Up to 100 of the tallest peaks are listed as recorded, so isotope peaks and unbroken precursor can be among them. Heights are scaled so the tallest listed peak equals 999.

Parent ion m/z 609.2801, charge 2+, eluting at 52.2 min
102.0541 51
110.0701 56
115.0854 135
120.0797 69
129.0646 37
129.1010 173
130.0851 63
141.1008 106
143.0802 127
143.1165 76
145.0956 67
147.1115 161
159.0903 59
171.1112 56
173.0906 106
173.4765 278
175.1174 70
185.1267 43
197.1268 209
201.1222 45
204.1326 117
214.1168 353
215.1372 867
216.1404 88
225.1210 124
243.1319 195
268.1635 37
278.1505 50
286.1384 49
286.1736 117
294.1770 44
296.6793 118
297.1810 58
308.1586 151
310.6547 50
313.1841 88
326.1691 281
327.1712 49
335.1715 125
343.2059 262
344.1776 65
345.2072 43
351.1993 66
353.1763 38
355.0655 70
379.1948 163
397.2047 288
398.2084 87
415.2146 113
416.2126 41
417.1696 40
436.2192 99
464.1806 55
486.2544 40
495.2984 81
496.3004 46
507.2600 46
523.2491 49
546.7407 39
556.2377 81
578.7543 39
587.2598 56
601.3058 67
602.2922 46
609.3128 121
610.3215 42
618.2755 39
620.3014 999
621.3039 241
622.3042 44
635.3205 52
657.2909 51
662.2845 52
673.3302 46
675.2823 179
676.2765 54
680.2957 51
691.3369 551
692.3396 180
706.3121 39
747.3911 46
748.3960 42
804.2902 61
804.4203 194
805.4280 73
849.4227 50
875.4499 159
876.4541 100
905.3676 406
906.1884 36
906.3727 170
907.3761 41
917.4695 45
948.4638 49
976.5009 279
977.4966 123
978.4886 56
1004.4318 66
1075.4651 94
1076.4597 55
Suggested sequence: [+43.0058]-VAVTEGC[+57.0215]DPAR - 0.85; else something else - 0.15
Mods: carbamylation on the N-terminus and carbamidomethylation on C7
Elemental formula: C48H80N16O19S
Intensity explained: 18%
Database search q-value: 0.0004
Precursor neutral mass: 1216.546 Da
Peak annotations: 102.05 -> imm. E; 115.09 -> a1; 143.08 -> b1; 175.12 -> y1; 214.12 -> b2; 313.18 -> b3; 343.21 -> y3; 675.28 -> y6; 905.37 -> y8; 906.37 -> y8 isotope; 907.38 -> y8 2nd isotope; 1004.43 -> y9; 1075.47 -> y10; 1076.46 -> y10 isotope

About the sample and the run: Species: Labeo rohita. enzyme=trypsin. Tandem mass spectra were obtained on Orbitrap Fusion by means of HCD fragmentation.